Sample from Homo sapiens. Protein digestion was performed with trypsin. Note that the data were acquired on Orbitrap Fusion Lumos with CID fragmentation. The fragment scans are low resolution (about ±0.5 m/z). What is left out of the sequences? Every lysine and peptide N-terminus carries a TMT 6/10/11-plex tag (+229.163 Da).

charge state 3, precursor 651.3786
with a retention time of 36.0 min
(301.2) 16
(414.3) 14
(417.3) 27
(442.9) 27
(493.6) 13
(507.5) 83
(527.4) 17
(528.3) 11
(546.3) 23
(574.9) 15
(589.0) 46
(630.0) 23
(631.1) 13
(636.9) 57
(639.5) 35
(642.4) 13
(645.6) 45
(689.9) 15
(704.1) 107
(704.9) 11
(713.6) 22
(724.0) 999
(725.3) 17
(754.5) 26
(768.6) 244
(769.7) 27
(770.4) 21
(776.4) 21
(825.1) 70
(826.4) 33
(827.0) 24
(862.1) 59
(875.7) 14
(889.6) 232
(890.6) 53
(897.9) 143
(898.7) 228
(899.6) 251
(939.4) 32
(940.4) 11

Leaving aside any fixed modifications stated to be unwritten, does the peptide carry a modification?
No reportable modification.

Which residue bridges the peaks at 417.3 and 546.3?
Spacing 129.0 -> glutamate (E), residue mass 129.0.

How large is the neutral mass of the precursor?
1951.114 Da, obtained as 3 × (m/z − 1.00728).

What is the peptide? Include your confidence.
ALIKEYTEEIER (0.99)

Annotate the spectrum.
ion	m/z
y(3)	417.3
b(4)++	442.9
b(5)++	507.5
y(4)	546.3
b(6)++	589.0
b(7)++	639.5
precursor-H2O+++	645.6
b(8)++	704.1
y(9)++	713.6
b(9)++	768.6
y(6)	776.4
b(10)++	825.1
b(11)++	889.6
y(7)	939.4
y(7) M+1	940.4

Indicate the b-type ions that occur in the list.
b4, b5, b6, b7, b8, b9, b10 and b11.

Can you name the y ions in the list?
y3, y4, y6, y7 and y9.